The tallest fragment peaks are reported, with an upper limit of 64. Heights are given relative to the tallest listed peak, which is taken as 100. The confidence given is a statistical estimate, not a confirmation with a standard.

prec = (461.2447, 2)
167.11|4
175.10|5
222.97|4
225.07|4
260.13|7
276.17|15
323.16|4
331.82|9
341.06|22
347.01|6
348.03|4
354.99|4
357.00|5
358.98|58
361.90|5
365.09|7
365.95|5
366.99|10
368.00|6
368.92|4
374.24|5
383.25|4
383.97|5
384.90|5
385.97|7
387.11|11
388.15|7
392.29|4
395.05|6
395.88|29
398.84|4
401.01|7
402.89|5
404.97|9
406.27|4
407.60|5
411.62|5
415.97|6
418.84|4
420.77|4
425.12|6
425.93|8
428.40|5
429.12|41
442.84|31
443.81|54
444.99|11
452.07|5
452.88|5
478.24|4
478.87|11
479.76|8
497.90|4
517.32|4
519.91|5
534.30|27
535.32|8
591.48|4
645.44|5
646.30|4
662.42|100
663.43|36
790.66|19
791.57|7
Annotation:
175.10: y_1
276.17: y_2
404.97: y_3
534.30: y_4
662.42: y_5
331.82: y_5 2+
790.66: y_6
395.88: y_6 2+
260.13: b_2
387.11: y_3-H2O or y_6-H2O 2+
535.32: y_4 iso1
663.43: y_5 iso1
791.57: y_6 iso1
Possible peptides:
- MKKEETR: 99%
Modifications: none; Elemental formula: C37H68N12O13S; Mass error: -0.1 ppm; Matched intensity: 38%; Cleavages seen: 6 of 6; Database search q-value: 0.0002; Order taken from the database: none

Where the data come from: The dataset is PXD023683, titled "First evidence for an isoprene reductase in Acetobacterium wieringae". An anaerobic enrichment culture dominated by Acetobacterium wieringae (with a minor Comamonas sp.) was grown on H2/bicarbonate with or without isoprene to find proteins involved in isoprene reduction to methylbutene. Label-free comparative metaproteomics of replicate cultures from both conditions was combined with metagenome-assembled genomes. Conditions of this sample: organism: enrichment culture (Acetobacterium wieringae and Comamonas sp.); material: cells; medium: H2/bicarbonate minimal medium; treatment: isoprene; time: 10 days. The proteins were cleaved with trypsin. Instrument used: Orbitrap Fusion Lumos. Fragmentation used: HCD. Expect fragment mass errors of up to 0.5 m/z.